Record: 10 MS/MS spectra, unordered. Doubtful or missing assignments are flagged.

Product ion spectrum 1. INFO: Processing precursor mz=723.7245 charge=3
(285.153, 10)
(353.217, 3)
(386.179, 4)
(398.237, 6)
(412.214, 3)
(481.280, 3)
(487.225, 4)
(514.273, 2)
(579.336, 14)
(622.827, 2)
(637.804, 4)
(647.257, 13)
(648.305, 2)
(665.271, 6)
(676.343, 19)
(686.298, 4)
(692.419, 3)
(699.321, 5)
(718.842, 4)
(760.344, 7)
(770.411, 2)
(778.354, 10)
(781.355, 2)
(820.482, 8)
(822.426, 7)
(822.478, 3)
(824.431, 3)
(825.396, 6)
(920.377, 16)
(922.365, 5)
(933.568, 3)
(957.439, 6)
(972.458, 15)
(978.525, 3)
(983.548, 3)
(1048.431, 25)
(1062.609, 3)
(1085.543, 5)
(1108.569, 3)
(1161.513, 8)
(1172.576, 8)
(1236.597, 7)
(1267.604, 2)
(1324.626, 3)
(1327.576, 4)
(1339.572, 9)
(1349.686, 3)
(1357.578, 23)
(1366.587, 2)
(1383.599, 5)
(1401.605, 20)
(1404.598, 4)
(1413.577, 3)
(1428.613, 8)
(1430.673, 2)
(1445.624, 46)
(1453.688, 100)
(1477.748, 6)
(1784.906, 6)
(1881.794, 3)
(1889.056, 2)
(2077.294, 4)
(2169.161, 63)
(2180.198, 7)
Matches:
1. PRPYPPNVGEEIQIGHIPR: probable, 90%
Mods: none
Formula: C98H153N29O27
Protein: Fibronectin (FN1, P02751)
Marked peaks: 2169.161 precursor, 579.336 y5, 820.482 y7, 1236.597 b11, 822.426 b7, 1477.748 b13, 1784.906 b16, 1349.686 b12, 824.431 b15(2+), 933.568 y8, 692.419 y6, 978.525 b9, 1062.609 y9, 514.273 b4

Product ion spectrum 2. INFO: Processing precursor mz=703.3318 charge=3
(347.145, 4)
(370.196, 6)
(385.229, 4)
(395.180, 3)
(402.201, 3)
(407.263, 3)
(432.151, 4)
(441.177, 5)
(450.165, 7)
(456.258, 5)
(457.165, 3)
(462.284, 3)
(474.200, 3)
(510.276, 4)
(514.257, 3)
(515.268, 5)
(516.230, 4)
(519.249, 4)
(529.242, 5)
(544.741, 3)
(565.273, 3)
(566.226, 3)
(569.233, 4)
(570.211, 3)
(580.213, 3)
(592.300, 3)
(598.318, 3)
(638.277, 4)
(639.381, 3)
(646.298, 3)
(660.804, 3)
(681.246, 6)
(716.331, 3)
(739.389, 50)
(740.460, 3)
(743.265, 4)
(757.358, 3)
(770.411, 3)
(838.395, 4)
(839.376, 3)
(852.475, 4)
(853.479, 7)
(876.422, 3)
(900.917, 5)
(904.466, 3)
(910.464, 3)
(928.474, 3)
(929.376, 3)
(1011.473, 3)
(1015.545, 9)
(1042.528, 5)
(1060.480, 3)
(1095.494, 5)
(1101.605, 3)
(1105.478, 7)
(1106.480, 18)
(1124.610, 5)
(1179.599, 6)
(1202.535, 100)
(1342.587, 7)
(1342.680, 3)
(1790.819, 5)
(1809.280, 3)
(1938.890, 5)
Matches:
1. AVFDGNYYYYLPWAHTK: likely, 80%
2. something else: unlikely, 20%
Marked peaks: 739.389 y6, 1015.545 y8, 450.165 internal-DGNY, 370.196 y6(2+), 456.258 y4, 1790.819 y14, 441.177 internal-NYY, 838.395 y13(2+), 852.475 y7, 395.180 internal-WAH

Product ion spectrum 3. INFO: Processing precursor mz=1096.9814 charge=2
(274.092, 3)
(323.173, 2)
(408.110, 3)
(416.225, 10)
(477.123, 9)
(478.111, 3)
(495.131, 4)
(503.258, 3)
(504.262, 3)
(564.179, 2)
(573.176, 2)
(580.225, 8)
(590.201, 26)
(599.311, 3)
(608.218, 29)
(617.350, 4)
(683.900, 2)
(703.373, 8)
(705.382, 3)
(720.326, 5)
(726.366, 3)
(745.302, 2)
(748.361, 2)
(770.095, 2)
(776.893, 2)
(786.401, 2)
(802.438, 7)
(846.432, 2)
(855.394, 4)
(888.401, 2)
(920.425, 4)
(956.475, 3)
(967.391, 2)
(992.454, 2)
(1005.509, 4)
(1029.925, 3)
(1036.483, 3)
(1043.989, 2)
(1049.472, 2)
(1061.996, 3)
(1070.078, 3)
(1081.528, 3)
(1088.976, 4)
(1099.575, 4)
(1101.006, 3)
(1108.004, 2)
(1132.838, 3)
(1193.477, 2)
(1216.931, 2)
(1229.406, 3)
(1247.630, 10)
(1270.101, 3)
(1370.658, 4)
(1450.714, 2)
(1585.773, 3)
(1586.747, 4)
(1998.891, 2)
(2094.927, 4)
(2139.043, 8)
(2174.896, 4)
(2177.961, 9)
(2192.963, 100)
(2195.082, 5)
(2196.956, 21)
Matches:
1. C[+119.0041]GNTIPDDDNQVVSLSPGSR: unlikely, 35%
2. something else: likely, 65%
Marked peaks: 2192.963 precursor, 608.218 b5, 590.201 b5-H2O, 416.225 y4, 477.123 b4-H2O, 703.373 y7, 580.225 a5, 802.438 y8, 495.131 b4, 478.111 b4-NH3, 599.311 y6-NH3, 503.258 y5

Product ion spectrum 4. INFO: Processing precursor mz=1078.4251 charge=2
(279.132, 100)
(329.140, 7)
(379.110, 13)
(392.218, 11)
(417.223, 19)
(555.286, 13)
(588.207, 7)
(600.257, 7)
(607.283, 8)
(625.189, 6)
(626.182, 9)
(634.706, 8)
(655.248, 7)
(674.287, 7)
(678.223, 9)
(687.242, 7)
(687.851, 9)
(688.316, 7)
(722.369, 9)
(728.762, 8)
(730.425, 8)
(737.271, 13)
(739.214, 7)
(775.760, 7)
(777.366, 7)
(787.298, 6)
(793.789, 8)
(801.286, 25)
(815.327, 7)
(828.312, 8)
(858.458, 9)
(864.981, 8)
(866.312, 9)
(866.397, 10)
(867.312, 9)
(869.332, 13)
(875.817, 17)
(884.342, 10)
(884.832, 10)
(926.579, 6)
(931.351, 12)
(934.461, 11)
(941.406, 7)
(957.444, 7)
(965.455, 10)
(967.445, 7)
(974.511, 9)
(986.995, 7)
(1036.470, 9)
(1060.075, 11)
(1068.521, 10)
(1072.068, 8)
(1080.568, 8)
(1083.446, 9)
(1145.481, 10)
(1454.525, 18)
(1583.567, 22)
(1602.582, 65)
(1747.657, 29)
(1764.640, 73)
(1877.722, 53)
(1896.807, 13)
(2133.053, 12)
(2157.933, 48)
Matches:
1. MSC[+57.0215]MDNKDGSC[+57.0215]SVEYIPY: probable, 90%
Mods: carbamidomethylation on C3 and carbamidomethylation on C11
Formula: C88H134N22O33S4
Protein: Filamin-A (FLNA, P21333)
Marked peaks: 279.132 y2, 1764.640 b15, 1877.722 b16, 801.286 b14(2+), 1583.567 b14-H2O, 1454.525 b13-H2O, 379.110 b3, 555.286 y4, 392.218 y3, 867.312 b7, 678.223 b12-H2O(2+), 634.706 b11-H2O(2+), 815.327 y14-NH3(2+), 687.242 b12(2+), 739.214 b6, 625.189 b5

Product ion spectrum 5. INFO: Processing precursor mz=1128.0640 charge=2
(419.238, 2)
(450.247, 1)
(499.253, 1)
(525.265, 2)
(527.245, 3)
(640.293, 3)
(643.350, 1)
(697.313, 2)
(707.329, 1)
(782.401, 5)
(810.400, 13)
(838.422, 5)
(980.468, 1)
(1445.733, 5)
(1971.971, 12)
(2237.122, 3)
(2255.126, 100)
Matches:
1. TLDEFTIIQN[+0.9840]LQPQYQFR: unlikely, 30%
2. TLDEFTIIQ[+0.9840]NLQPQYQFR: unlikely, 10%
3. TLDEFTIIQNLQ[+0.9840]PQYQFR: unlikely, 10%
4. TLDEFTIIQNLQPQYQFR isolated at M+1: unlikely, 5%
5. something else: possible, 45%
Marked peaks for the leading candidate: 2255.126 precursor, 838.422 y6, 707.329 b6, 450.247 y3

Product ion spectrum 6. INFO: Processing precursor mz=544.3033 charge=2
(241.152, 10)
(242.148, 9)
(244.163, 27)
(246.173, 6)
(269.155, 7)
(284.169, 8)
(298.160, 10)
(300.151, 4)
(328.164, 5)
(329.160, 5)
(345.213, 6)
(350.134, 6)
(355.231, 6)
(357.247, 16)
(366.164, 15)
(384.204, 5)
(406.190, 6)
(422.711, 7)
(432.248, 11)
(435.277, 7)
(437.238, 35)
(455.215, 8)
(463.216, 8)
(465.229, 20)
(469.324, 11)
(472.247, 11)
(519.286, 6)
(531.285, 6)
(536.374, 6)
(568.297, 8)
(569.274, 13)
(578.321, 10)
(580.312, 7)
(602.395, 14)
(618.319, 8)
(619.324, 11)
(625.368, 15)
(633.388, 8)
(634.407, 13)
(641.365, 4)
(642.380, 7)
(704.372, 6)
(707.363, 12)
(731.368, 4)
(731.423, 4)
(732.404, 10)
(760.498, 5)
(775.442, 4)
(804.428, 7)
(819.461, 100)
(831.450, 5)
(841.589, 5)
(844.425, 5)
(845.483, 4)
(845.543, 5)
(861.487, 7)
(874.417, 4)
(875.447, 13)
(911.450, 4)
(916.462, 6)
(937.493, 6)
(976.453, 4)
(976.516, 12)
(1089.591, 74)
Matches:
1. [+26.0157]-EIGELYLPK: probable, 85%
2. something else: unlikely, 15%
Mods: an acetaldehyde adduct on the N-terminus
Protein: Alpha-1-antichymotrypsin (SERPINA3, P01011)
Marked peaks: 819.461 y7, 244.163 y2, 357.247 y3, 241.152 a2, 568.297 b5, 633.388 y5, 455.215 b4, 463.216 internal-GELY, 269.155 b2, 731.368 b6

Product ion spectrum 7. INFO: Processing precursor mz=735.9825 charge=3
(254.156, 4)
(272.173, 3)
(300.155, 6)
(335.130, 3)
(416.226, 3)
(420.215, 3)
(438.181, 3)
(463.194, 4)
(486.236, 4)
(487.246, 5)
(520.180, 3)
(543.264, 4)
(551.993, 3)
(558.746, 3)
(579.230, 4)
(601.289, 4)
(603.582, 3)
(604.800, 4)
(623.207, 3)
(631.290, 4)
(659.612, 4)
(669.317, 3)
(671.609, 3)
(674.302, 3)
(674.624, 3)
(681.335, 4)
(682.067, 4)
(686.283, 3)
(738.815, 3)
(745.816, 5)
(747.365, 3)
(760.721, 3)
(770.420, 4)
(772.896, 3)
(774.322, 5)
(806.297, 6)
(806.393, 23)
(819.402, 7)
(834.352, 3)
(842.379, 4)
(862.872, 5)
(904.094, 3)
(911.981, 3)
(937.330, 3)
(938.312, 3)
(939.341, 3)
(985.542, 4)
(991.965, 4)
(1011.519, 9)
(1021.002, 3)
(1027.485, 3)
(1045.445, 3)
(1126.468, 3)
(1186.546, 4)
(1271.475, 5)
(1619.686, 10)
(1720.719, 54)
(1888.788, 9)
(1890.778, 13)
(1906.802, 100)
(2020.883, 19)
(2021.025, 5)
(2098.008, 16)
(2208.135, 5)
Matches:
1. DAIWTERPFN[+0.9840]SDSYSEC[+57.0215]K: possible, 45%
2. something else: possible, 55%
Marked peaks: 1906.802 y15, 1720.719 y14, 1619.686 y13, 1888.788 y15-H2O, 300.155 b3, 745.816 y12(2+), 842.379 b14(2+), 486.236 b4, 335.130 y5-NH3(2+), 686.283 y5

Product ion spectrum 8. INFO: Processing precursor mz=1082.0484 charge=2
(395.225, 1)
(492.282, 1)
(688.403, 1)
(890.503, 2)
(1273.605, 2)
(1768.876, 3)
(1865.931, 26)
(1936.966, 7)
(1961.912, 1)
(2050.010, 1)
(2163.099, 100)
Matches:
1. LP[+15.9949]APPPVTTPPLAGGSSTEDSR: possible, 40%
2. something else: possible, 60%
Marked peaks: 2163.099 precursor, 1865.931 y19, 1936.966 y20, 1768.876 y18, 890.503 b9, 1273.605 y13, 688.403 b7, 2050.010 y21, 395.225 b4, 492.282 b5

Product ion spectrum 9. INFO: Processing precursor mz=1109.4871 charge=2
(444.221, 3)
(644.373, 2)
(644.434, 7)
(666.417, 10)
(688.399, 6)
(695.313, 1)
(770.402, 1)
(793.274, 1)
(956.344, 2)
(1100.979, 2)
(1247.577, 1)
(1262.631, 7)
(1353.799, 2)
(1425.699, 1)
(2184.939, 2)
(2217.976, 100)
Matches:
1. DMGSC[+57.0215]EIYPQTIQHNPN[+0.9840]GR: possible, 55%
2. something else: possible, 45%
Marked peaks: 2217.976 precursor, 1262.631 y11, 444.221 y4, 956.344 b8, 1100.979 precursor-NH3(2+), 793.274 b7, 695.313 y6, 1425.699 y12

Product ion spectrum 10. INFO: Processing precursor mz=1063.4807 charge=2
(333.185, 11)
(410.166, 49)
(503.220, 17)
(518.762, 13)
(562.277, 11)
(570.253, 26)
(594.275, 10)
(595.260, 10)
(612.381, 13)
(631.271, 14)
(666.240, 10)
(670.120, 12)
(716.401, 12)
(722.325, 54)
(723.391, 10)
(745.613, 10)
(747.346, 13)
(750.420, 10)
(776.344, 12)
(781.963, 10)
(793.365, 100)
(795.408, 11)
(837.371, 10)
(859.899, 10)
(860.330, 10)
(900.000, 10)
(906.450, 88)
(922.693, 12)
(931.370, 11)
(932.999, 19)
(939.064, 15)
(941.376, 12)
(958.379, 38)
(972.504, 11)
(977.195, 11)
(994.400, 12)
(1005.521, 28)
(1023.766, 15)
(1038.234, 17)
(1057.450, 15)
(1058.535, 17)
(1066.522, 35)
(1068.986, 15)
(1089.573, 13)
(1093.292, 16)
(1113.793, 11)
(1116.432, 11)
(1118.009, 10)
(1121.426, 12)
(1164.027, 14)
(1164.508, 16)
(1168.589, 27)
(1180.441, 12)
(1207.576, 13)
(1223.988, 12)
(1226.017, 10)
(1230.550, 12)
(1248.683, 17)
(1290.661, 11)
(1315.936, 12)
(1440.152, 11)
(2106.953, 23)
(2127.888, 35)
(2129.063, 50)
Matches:
1. FDFMGTC[+57.0215]VYVLAQTC[+57.0215]GTR: probable, 90%
Mods: carbamidomethylation on C7 and carbamidomethylation on C15
Formula: C92H140N24O28S3
Protein: IgGFc-binding protein (FCGBP, Q9Y6R7)
Marked peaks: 793.365 y7, 906.450 y8, 722.325 y6, 410.166 b3, 958.379 b8, 1005.521 y9, 1168.589 y10, 776.344 y7-NH3, 1121.426 b9, 333.185 y3, 594.275 y5

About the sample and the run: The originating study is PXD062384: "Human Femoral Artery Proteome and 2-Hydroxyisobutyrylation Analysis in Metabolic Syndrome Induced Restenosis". Biological source: Homo sapiens. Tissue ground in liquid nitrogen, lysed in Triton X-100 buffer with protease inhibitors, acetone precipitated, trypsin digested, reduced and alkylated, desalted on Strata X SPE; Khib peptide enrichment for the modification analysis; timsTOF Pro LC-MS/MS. Enzyme: trypsin. Acquisition was done on timsTOF Pro. Charge deconvolution was applied to those fragments whose charge was readable.